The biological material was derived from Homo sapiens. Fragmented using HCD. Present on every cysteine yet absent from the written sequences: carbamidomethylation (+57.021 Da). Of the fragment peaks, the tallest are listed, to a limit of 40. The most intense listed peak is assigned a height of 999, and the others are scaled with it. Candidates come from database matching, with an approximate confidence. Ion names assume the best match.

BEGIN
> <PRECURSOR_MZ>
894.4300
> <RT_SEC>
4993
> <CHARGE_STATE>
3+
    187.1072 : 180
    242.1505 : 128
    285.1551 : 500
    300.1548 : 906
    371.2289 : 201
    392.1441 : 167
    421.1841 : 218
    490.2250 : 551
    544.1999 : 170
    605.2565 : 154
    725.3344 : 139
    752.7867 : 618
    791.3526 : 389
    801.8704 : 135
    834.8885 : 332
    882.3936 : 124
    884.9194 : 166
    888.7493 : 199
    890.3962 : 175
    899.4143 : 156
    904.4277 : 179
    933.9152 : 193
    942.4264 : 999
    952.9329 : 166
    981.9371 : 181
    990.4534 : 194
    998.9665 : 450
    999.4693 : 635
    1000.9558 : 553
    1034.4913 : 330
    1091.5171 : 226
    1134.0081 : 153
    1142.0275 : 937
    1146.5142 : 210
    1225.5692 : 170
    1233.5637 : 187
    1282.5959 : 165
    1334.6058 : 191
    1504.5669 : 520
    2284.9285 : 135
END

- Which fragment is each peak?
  {"y18²⁺": 942.43, "y22²⁺": 1142.03, "b3": 300.15, "y19²⁺ M+1": 999.47, "y4": 490.23, "y19²⁺": 998.97, "y7": 791.35, "y16²⁺": 834.89, "y20²⁺": 1034.49, "y21²⁺": 1091.52, "precursor-NH3³⁺": 888.75, "y19-NH3²⁺": 990.45, "y18-NH3²⁺": 933.92, "internal SV": 187.11, "y8": 904.43, "y17-NH3²⁺": 890.40, "y11": 1225.57, "y12": 1282.60, "y5": 605.26, "y14-H2O²⁺": 725.33}

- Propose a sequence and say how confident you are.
  LADVTNALSQSNGQGPSHLSVDGEER
Probability: 0.99

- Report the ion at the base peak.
  m/z 942.4264, ion y18²⁺, the last 18 residues (SQSNGQGPSHLSVDGEER), charge 2+.

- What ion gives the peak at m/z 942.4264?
  m/z 942.4264 is assigned as y18²⁺, that is, the last 18 residues (SQSNGQGPSHLSVDGEER), charge 2+.